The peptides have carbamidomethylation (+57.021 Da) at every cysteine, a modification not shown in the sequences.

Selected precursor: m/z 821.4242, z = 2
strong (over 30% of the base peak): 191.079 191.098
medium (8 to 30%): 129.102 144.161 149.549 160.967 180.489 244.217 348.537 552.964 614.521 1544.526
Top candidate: KLAELGAM(ox)HDSAAGVR
Chance of being right: 60%
Other possibilities: anything else (40%)
Peak annotations: none

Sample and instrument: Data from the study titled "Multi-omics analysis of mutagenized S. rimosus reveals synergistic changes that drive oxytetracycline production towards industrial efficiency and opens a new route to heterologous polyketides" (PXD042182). The specimen is from Streptomyces rimosus subsp. rimosus. Conditions of this sample: material: cells. The digesting enzyme was trypsin. Measurements were performed with Q Exactive HF as the instrument. The software merged each recognised isotope cluster into one peak at charge 1.